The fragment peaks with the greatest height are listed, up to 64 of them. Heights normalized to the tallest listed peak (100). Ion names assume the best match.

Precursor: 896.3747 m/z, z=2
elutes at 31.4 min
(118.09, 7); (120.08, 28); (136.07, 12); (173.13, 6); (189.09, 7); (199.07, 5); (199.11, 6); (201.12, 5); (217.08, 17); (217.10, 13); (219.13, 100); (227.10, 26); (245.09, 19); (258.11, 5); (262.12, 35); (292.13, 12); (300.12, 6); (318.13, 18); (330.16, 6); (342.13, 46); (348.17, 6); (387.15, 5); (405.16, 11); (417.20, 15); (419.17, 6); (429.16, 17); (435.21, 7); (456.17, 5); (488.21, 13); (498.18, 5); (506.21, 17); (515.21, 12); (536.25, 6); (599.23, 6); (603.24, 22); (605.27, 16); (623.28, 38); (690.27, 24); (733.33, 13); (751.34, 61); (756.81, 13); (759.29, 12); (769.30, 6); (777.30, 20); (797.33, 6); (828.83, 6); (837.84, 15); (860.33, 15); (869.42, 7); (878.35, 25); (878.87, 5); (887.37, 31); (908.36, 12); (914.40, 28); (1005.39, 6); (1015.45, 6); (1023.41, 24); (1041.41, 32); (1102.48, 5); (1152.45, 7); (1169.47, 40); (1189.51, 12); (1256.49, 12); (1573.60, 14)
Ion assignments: 219.13 [y2]; 751.34 [y7]; 342.13 [PED internal]; 1169.47 [b10]; 623.28 [y6]; 262.12 [b2]; 1041.41 [b9]; 887.37 [parent-H2O++]; 914.40 [y8]; 120.08 [F immonium]; 227.10 [PE internal]; 878.35 [b8]; 1023.41 [b9-H2O]; 690.27 [b6]; 603.24 [b5]; 777.30 [b7]; 245.09 [b2-NH3]; 318.13 [TSE internal]; 429.16 [PEDS internal]; 217.08 [SE internal]; 605.27 [y6-H2O]; 417.20 [y4-H2O]; 860.33 [b8-H2O]; 488.21 [b4]; 733.33 [y7-H2O]; 1256.49 [b11]; 292.13 [YQ internal]; 759.29 [b7-H2O]; 136.07 [Y immonium]; 1189.51 [y11]; 405.16 [STSE internal]; 435.21 [y4]; 118.09 [y1]; 1152.45 [b10-NH3]; 189.09 [ST internal]; 536.25 [y5]; 330.16 [y3-H2O]; 419.17 [TSET internal]; 199.11 [PE-CO internal]; 300.12 [TSE-H2O internal]; 348.17 [y3]; 1015.45 [y9]; 199.07 [SE-H2O internal]; 1102.48 [y10]; 201.12 [y2-H2O]; 456.17 [NPED internal]
Candidate: FNPEDSSTYQSTSETV
Estimated confidence: confident, 99%
Calculated monoisotopic mass: 1790.7483 Da; Backbone bonds with an ion: 13 of 15; Measured neutral mass: 1790.735 Da

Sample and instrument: organism=Homo sapiens. Conditions of this sample: material: urine. The data were collected using HCD fragmentation.